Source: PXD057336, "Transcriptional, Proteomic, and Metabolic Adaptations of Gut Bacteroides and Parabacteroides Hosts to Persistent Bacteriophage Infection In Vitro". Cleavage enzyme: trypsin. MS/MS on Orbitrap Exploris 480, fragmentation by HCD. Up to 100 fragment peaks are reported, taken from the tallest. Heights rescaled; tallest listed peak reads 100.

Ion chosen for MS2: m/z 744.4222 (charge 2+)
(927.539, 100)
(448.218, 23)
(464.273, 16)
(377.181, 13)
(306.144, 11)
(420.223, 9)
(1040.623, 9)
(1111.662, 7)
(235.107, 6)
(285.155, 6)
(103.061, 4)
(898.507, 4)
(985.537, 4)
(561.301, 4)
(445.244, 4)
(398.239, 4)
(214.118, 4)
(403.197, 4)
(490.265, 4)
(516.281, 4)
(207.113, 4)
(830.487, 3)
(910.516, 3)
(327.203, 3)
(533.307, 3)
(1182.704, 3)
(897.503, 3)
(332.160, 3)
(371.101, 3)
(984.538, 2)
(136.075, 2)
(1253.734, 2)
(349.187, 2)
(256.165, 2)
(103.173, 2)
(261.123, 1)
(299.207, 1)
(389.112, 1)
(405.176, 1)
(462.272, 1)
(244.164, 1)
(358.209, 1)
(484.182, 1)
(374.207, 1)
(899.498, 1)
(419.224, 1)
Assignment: AYAAAIPPLQAFVR - 0.90
Modified residues: none
Theoretical neutral mass: 1486.8296 Da
Error: +0.1 ppm
Intensity explained: 78%
Backbone bonds with an ion: 6 of 13
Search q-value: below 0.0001
Matched peaks:
136.075	imm(Y)
207.113	a2+
214.118	internal AAA
235.107	b2+
256.165	internal AAI
306.144	b3+
327.203	internal AAAI
349.187	a4+
377.181	b4+
420.223	a5+
448.218	b5+
464.273	y8++
533.307	a6+
561.301	b6+
830.487	y7+
910.516	y8-NH3+
927.539	y8+
1040.623	y9+
1111.662	y10+
1182.704	y11+
1253.734	y12+